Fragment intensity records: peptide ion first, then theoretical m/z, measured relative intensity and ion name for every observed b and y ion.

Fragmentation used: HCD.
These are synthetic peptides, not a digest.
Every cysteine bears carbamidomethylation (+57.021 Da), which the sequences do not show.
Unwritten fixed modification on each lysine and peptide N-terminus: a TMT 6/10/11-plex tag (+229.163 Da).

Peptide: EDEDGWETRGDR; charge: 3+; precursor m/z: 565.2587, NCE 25
175.119 (rel. 33.0) y1
302.662 (rel. 25.0) y5^2
347.167 (rel. 2.0) y3
474.240 (rel. 9.0) b2
488.733 (rel. 100.0) y8^2
546.247 (rel. 10.0) y9^2
603.282 (rel. 7.0) b3
610.768 (rel. 19.0) y10^2
668.282 (rel. 3.0) y11^2
718.309 (rel. 56.0) b4
760.329 (rel. 67.0) b11^2
775.331 (rel. 9.0) b5
961.410 (rel. 3.0) b6
1090.453 (rel. 12.0) b7

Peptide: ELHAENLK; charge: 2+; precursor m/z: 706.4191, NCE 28
359.213 (rel. 79.0) b1
376.276 (rel. 72.0) y1
470.774 (rel. 14.0) y6^2
472.297 (rel. 97.0) b2
489.360 (rel. 28.0) y2
603.403 (rel. 59.0) y3
609.356 (rel. 71.0) b3
680.393 (rel. 37.0) b4
732.445 (rel. 52.0) y4
803.482 (rel. 100.0) y5
809.435 (rel. 31.0) b5
923.478 (rel. 34.0) b6
940.541 (rel. 90.0) y6
1036.562 (rel. 29.0) b7
1053.625 (rel. 46.0) y7

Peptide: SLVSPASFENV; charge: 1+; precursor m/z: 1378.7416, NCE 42
232.129 (rel. 2.0) y2
317.202 (rel. 100.0) b1
430.286 (rel. 93.0) b2
529.355 (rel. 42.0) b3
616.387 (rel. 23.0) b4
713.440 (rel. 2.0) b5
784.477 (rel. 3.0) b6
871.509 (rel. 2.0) b7

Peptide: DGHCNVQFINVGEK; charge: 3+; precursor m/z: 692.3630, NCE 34
270.142 (rel. 2.0) b3^2
345.197 (rel. 3.0) b1
350.158 (rel. 12.0) b4^2
376.276 (rel. 20.0) y1
402.219 (rel. 3.0) b2
407.179 (rel. 68.0) b5^2
456.713 (rel. 56.0) b6^2
505.318 (rel. 10.0) y2
520.743 (rel. 100.0) b7^2
539.278 (rel. 15.0) b3
562.340 (rel. 75.0) y3
594.277 (rel. 44.0) b8^2
650.819 (rel. 6.0) b9^2
661.408 (rel. 22.0) y4
699.308 (rel. 6.0) b4
707.840 (rel. 7.0) b10^2
757.375 (rel. 2.0) b11^2
775.451 (rel. 39.0) y5
813.351 (rel. 8.0) b5
888.535 (rel. 14.0) y6
912.419 (rel. 11.0) b6
1035.604 (rel. 11.0) y7
1040.478 (rel. 6.0) b7
1163.662 (rel. 3.0) y8
1187.547 (rel. 2.0) b8

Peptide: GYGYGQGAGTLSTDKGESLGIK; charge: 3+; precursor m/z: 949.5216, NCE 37
287.192 (rel. 30.0) b1
376.276 (rel. 100.0) y1
450.255 (rel. 32.0) b2
489.360 (rel. 20.0) y2
507.276 (rel. 33.0) b3
546.381 (rel. 51.0) y3
645.413 (rel. 85.0) y8^2
659.465 (rel. 14.0) y4
670.340 (rel. 31.0) b4
702.927 (rel. 9.0) y9^2
727.361 (rel. 18.0) b5
746.497 (rel. 30.0) y5
753.451 (rel. 14.0) y10^2
796.967 (rel. 19.0) y11^2
853.509 (rel. 7.0) y12^2
855.420 (rel. 27.0) b6
875.540 (rel. 6.0) y6
904.032 (rel. 6.0) y13^2
912.441 (rel. 25.0) b7
932.561 (rel. 45.0) y7
958.002 (rel. 14.0) b15^2
983.478 (rel. 21.0) b8
986.512 (rel. 7.0) b16^2
996.573 (rel. 17.0) y16^2
1040.500 (rel. 13.0) b9
1051.034 (rel. 12.0) b17^2
1089.113 (rel. 17.0) y18^2
1094.550 (rel. 16.0) b18^2
1141.548 (rel. 15.0) b10
1170.644 (rel. 9.0) y19^2
1179.603 (rel. 18.0) b20^2
1199.155 (rel. 8.0) y20^2
1236.145 (rel. 6.0) b21^2
1254.632 (rel. 11.0) b11
1289.819 (rel. 10.0) y8
1557.738 (rel. 32.0) b14
1592.926 (rel. 7.0) y11

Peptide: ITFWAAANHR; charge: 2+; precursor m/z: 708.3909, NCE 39
175.119 (rel. 100.0) y1
312.178 (rel. 13.0) y2
343.254 (rel. 73.0) b1
426.221 (rel. 6.0) y3
444.302 (rel. 40.0) b2
568.295 (rel. 11.0) y5
591.370 (rel. 37.0) b3
621.335 (rel. 9.0) b9^2
639.332 (rel. 24.0) y6
777.450 (rel. 28.0) b4
825.411 (rel. 32.0) y7
848.487 (rel. 36.0) b5
919.524 (rel. 25.0) b6
972.480 (rel. 23.0) y8
990.561 (rel. 22.0) b7
1073.528 (rel. 72.0) y9
1104.604 (rel. 20.0) b8

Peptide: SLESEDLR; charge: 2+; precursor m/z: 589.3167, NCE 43
175.119 (rel. 32.0) y1
288.203 (rel. 100.0) y2
317.202 (rel. 14.0) b1
403.230 (rel. 3.0) y3
430.286 (rel. 9.0) b2
559.329 (rel. 13.0) b3
619.305 (rel. 4.0) y5
646.361 (rel. 6.0) b4
748.347 (rel. 1.0) y6
775.404 (rel. 5.0) b5
861.431 (rel. 1.0) y7
890.430 (rel. 16.0) b6

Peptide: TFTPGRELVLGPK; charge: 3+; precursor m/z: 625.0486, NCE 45
237.168 (rel. 14.0) y2^2
331.218 (rel. 40.0) b1
376.276 (rel. 72.0) y1
445.258 (rel. 19.0) b6^2
473.328 (rel. 66.0) y2
478.286 (rel. 38.0) b2
509.780 (rel. 10.0) b7^2
530.350 (rel. 100.0) y3
566.322 (rel. 8.0) b8^2
579.334 (rel. 96.0) b3
599.379 (rel. 3.0) y9^2
615.856 (rel. 9.0) b9^2
643.434 (rel. 57.0) y4
647.906 (rel. 12.0) y10^2
672.398 (rel. 3.0) b10^2
700.909 (rel. 4.0) b11^2
733.408 (rel. 17.0) b5
742.502 (rel. 16.0) y5
749.435 (rel. 8.0) b12^2
771.964 (rel. 4.0) y12^2
855.586 (rel. 6.0) y6
984.629 (rel. 3.0) y7
1018.552 (rel. 4.0) b7
1294.804 (rel. 5.0) y10

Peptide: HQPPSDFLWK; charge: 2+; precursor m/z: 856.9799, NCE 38
367.229 (rel. 100.0) b1
376.276 (rel. 44.0) y1
495.288 (rel. 94.0) b2
562.355 (rel. 51.0) y2
592.340 (rel. 3.0) b3
609.840 (rel. 12.0) y8^2
675.439 (rel. 17.0) y3
822.508 (rel. 28.0) y4
891.452 (rel. 11.0) b6
937.534 (rel. 6.0) y5
1024.567 (rel. 7.0) y6
1038.521 (rel. 3.0) b7
1121.619 (rel. 22.0) y7
1151.605 (rel. 3.0) b8
1218.672 (rel. 67.0) y8

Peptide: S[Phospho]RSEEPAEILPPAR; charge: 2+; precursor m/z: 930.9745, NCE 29
175.119 (rel. 58.0) y1
343.209 (rel. 11.0) y3
397.169 (rel. 3.0) b1
440.262 (rel. 100.0) y4
553.346 (rel. 13.0) y5
640.302 (rel. 5.0) b3
654.805 (rel. 3.0) b9^2
666.430 (rel. 39.0) y6
732.894 (rel. 27.0) y13^2
963.562 (rel. 75.0) y9
1092.605 (rel. 22.0) y10
1221.647 (rel. 12.0) y11
1308.679 (rel. 19.0) y12
1421.688 (rel. 5.0) b10

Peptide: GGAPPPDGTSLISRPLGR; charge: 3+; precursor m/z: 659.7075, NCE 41
175.119 (rel. 11.0) y1
232.140 (rel. 2.0) y2
287.192 (rel. 3.0) b1
343.209 (rel. 2.0) y6^2
344.213 (rel. 14.0) b2
415.250 (rel. 100.0) b3
442.277 (rel. 16.0) y4
456.293 (rel. 2.0) y8^2
499.809 (rel. 2.0) y9^2
512.303 (rel. 10.0) b4
578.844 (rel. 41.0) y11^2
636.357 (rel. 2.0) y12^2
684.883 (rel. 5.0) y13^2
733.410 (rel. 11.0) y14^2
768.423 (rel. 1.0) b14^2
781.936 (rel. 8.0) y15^2
798.494 (rel. 2.0) y7
821.435 (rel. 6.0) b7
878.457 (rel. 2.0) b8
902.002 (rel. 1.0) b17^2
1156.680 (rel. 2.0) y11

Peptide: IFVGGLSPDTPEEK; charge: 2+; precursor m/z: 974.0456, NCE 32
343.254 (rel. 86.0) b1
376.276 (rel. 49.0) y1
490.323 (rel. 91.0) b2
505.318 (rel. 34.0) y2
522.774 (rel. 3.0) y7^2
566.290 (rel. 2.0) y8^2
589.391 (rel. 74.0) b3
634.361 (rel. 4.0) y3
646.413 (rel. 29.0) b4
679.854 (rel. 1.0) y11^2
703.434 (rel. 38.0) b5
731.414 (rel. 89.0) y4
802.922 (rel. 2.0) y13^2
816.518 (rel. 59.0) b6
832.461 (rel. 100.0) y5
903.550 (rel. 72.0) b7
947.488 (rel. 7.0) y6
1044.541 (rel. 87.0) y7
1115.630 (rel. 54.0) b9
1131.573 (rel. 46.0) y8
1216.677 (rel. 19.0) b10
1244.657 (rel. 8.0) y9
1301.679 (rel. 15.0) y10
1358.700 (rel. 48.0) y11
1442.773 (rel. 7.0) b12
1457.769 (rel. 17.0) y12
1571.815 (rel. 8.0) b13
1604.837 (rel. 26.0) y13